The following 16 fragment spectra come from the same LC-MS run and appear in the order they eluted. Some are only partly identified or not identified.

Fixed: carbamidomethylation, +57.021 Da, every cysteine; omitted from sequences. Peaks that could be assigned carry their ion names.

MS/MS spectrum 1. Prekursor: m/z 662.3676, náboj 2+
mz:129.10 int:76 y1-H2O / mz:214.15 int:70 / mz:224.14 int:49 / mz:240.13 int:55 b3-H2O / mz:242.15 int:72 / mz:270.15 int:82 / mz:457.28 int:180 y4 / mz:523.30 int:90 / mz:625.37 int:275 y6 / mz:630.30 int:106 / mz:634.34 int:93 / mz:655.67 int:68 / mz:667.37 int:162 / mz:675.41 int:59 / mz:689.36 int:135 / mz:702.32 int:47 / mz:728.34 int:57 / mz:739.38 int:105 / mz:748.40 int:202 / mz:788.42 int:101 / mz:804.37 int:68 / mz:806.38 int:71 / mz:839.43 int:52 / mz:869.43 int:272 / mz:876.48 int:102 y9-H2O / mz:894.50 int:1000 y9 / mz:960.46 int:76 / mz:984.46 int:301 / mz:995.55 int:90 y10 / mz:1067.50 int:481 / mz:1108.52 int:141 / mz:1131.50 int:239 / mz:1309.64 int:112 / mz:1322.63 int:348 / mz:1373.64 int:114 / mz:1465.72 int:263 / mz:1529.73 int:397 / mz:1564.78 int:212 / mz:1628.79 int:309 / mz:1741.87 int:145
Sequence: ASVATPATPAPVNK
Probability correct: 0.90

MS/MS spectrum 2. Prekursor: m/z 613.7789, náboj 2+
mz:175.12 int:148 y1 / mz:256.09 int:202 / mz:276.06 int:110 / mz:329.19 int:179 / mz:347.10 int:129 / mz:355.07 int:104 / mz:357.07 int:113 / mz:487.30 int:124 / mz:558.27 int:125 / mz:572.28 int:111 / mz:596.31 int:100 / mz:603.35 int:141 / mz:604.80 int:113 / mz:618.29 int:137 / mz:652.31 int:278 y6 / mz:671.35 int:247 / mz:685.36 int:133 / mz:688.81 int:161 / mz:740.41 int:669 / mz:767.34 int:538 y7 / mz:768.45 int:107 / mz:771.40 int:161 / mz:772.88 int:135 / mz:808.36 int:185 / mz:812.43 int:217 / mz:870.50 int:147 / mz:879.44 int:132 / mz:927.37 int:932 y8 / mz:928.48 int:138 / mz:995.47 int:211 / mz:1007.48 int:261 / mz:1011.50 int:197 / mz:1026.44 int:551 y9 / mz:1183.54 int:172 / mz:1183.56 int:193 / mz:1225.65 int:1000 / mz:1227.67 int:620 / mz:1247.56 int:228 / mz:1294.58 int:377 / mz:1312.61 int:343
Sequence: SIVCDMSGTTR
Probability correct: 0.99

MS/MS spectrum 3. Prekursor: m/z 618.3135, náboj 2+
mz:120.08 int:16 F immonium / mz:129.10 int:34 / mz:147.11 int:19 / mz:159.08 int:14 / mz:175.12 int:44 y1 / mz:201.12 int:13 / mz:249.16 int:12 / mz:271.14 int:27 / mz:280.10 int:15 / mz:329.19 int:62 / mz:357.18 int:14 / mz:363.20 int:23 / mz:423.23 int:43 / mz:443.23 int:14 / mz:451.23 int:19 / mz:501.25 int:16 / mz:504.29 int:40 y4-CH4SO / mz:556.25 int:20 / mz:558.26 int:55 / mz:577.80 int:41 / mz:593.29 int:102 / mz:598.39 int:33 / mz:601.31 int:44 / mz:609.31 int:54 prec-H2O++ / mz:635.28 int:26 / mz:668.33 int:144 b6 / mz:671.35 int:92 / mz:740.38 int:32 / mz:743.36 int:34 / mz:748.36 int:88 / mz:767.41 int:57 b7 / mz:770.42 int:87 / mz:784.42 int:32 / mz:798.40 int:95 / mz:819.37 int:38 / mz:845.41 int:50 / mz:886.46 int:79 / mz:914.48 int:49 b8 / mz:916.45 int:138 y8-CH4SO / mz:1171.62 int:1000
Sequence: RVPEADVFM[+15.9949]R
Probability correct: 0.90

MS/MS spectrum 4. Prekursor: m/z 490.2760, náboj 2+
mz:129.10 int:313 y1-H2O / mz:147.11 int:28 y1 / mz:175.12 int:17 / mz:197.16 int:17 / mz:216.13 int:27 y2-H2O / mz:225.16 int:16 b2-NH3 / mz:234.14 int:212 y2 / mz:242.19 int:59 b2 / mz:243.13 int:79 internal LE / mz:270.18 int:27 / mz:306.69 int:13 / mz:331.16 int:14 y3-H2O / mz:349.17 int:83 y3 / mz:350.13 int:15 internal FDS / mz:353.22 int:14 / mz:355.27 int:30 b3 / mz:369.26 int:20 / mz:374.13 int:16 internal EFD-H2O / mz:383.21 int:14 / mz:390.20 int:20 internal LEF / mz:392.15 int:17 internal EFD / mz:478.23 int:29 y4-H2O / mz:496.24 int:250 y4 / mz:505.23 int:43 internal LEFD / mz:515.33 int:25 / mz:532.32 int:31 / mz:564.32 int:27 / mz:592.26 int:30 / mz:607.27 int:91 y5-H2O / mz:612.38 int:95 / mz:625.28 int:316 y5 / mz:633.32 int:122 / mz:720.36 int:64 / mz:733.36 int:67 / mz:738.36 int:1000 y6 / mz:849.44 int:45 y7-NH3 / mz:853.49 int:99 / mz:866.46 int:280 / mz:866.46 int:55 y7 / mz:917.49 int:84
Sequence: LKLEFDSK
Probability correct: 0.99

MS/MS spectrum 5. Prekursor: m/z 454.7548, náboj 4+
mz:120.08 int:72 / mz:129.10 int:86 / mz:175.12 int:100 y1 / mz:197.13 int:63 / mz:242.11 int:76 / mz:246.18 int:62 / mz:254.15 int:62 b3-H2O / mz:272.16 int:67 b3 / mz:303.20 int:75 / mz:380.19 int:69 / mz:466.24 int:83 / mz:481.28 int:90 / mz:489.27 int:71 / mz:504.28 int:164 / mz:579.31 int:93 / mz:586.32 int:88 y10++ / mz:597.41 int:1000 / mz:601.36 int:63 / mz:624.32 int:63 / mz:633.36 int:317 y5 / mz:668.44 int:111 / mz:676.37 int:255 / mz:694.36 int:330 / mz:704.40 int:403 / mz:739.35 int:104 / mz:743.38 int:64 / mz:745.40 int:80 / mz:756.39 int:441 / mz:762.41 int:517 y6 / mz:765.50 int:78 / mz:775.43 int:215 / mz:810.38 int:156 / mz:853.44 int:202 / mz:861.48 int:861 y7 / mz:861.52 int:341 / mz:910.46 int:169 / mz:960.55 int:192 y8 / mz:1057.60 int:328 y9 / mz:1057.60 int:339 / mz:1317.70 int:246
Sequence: LSALIM[+15.9949]NPVVESDKKR
Probability correct: 0.99

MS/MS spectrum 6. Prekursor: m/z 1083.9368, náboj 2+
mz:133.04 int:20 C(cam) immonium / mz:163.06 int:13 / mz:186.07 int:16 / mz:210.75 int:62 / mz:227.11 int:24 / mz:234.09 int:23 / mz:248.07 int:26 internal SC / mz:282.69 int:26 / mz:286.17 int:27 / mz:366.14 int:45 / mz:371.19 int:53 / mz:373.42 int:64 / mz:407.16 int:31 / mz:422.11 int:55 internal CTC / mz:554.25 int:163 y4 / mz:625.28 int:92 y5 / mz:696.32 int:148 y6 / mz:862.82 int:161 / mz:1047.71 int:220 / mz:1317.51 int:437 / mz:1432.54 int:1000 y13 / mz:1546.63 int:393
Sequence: LSCTCLDDSTASCAADYEK
Probability correct: 0.90

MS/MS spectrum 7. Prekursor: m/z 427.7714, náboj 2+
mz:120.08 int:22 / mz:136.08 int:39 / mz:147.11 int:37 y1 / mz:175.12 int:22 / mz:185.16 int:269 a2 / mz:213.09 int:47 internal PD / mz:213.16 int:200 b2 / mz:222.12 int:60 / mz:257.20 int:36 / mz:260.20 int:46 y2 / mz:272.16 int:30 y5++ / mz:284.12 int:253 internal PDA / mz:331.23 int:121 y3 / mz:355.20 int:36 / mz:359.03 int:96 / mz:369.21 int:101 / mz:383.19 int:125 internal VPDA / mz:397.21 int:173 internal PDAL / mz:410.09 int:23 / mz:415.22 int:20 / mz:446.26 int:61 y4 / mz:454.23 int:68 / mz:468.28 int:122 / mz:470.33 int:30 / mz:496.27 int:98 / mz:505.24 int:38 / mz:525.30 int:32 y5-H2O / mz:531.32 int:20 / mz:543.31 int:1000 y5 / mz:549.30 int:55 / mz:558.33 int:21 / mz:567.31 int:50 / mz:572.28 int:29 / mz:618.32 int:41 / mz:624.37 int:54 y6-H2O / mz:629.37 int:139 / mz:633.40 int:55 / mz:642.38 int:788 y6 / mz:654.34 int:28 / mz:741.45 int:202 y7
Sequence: LVVPDALK
Probability correct: 0.99

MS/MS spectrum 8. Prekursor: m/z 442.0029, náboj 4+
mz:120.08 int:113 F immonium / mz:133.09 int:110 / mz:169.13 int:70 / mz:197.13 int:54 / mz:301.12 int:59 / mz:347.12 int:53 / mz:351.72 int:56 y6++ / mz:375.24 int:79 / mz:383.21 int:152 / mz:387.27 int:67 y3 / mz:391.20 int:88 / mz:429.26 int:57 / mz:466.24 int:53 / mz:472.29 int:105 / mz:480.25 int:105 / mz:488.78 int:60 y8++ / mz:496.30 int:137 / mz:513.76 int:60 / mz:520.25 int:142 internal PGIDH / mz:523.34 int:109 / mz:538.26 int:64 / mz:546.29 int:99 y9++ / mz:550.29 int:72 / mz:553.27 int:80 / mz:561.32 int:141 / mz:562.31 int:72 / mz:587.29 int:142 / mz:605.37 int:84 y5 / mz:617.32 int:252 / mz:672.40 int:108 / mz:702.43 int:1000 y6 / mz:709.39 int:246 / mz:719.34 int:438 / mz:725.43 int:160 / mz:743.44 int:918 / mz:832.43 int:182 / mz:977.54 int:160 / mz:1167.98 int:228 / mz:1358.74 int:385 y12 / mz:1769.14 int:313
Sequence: LPVPPGIDHHPAFLVR
Probability correct: 0.90

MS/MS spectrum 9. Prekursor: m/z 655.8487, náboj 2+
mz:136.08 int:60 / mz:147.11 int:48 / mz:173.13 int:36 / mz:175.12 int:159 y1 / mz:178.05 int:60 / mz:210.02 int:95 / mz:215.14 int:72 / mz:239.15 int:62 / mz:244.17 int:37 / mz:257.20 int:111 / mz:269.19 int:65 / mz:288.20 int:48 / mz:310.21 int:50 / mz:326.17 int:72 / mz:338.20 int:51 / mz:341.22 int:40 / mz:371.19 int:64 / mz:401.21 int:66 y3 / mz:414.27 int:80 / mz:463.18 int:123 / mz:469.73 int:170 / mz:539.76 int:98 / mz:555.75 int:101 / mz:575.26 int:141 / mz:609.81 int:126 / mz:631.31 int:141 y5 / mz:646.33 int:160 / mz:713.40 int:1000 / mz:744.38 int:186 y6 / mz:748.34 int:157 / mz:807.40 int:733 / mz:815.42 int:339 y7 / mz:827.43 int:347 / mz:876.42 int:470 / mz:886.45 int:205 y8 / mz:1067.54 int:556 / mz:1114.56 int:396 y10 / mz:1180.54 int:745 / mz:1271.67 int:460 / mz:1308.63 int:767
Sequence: VPDLAALTEPER
Probability correct: 0.99

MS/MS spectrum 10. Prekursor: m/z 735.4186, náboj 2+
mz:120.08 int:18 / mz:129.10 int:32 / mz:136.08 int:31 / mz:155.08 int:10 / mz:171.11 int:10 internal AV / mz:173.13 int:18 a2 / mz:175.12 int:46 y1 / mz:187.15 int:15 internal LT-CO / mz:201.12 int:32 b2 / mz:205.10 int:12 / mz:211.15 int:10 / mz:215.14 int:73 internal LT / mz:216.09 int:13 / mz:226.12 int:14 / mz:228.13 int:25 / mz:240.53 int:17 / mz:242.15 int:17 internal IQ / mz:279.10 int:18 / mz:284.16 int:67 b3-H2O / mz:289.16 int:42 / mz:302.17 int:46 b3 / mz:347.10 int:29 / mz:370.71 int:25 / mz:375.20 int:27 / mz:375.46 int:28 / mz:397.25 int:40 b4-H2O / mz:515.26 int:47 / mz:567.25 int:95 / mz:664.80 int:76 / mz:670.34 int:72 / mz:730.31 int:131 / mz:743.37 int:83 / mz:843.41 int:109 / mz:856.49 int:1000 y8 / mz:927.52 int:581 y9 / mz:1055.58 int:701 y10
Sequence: SLTIQAPTAEAVLR
Probability correct: 0.90

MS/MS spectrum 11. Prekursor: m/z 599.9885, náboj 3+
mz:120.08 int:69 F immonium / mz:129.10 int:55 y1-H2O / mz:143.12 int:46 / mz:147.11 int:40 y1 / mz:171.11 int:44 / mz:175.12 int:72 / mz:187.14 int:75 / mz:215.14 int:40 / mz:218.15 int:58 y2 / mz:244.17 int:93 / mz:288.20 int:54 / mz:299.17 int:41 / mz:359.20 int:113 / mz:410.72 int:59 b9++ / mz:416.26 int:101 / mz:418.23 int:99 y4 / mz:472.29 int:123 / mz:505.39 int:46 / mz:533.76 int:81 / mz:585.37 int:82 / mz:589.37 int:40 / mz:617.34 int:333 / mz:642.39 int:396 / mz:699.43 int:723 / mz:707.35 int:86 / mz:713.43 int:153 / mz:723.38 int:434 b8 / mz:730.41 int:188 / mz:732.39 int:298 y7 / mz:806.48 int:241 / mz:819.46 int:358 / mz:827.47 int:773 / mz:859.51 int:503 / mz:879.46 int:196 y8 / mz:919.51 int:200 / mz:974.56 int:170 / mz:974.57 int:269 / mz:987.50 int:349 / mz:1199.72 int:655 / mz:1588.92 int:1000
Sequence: GGTSHLGLPVFNTVAEAK
Probability correct: 0.90

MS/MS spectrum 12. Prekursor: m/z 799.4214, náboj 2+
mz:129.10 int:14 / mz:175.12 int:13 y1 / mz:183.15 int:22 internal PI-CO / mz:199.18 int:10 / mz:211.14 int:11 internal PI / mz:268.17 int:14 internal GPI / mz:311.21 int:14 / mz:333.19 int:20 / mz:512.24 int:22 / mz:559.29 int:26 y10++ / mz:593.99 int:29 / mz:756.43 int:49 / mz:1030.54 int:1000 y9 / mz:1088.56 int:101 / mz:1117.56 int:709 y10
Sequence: AAAGPISPETVQGLMR
Probability correct: 0.60

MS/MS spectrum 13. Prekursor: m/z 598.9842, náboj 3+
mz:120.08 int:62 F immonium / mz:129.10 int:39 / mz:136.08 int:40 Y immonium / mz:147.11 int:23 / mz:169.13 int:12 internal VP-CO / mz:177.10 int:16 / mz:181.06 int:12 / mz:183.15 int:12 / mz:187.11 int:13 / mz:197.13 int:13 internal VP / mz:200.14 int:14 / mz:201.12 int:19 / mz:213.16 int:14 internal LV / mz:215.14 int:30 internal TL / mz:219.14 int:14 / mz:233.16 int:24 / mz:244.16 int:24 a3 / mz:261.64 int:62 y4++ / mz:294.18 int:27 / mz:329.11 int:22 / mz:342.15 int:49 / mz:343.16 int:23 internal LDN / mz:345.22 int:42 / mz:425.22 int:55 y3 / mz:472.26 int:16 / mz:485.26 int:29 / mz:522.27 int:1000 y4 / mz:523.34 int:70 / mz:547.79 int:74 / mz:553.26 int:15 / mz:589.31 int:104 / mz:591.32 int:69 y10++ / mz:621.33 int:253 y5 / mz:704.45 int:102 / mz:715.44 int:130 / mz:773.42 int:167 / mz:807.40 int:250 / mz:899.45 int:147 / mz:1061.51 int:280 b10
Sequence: GTLDNIKGDFLVPSYR
Probability correct: 0.90

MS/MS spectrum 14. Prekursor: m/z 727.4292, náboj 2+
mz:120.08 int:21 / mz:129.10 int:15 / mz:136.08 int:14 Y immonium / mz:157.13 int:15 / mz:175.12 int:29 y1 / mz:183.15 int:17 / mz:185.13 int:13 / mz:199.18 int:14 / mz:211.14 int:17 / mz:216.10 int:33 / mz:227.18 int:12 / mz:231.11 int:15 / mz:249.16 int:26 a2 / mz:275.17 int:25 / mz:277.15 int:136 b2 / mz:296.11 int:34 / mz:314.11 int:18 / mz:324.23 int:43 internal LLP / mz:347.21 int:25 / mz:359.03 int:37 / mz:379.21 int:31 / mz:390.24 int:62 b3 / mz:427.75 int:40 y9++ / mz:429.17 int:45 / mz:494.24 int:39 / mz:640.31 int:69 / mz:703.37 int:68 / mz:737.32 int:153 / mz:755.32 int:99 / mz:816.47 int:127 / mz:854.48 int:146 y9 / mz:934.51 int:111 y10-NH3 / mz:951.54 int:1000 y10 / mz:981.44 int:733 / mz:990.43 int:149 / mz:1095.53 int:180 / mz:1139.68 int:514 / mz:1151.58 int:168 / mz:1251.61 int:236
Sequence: LYLLPPAAQGLAAR
Probability correct: 0.90

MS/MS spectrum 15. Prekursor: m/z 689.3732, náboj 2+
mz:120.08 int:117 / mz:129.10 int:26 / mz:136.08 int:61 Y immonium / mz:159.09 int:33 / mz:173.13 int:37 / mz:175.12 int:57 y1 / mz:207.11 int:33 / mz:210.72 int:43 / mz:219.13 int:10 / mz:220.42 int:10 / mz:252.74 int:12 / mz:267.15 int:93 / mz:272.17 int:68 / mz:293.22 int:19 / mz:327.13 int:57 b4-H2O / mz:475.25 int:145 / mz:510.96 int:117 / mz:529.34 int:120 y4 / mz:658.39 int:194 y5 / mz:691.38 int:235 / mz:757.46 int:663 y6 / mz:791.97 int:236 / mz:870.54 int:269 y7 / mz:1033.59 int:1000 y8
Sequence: AGSEYLVELLQR
Probability correct: 0.99

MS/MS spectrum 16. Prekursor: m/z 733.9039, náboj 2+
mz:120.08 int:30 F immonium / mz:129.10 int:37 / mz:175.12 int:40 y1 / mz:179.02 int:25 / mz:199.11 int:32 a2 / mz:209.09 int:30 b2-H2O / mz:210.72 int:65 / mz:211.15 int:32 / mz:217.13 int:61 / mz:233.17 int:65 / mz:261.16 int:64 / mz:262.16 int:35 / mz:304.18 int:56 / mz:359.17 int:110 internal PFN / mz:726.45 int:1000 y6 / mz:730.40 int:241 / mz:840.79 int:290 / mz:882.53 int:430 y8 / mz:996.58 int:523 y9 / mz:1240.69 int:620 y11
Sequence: EPPFNGVPLLEVR
Probability correct: 0.90

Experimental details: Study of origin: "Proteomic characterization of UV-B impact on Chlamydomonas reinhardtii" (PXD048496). Source organism: Chlamydomonas reinhardtii. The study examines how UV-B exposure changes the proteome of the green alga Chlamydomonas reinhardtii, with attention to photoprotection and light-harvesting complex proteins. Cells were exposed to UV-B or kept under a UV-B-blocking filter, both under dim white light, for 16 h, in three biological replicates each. Conditions of this sample: material: cells, membrane-enriched pellet; treatment: control (UV-B blocked); time: 16 h; medium: High Salt Medium. Proteolytic enzyme: trypsin. Instrument = Q Exactive HF.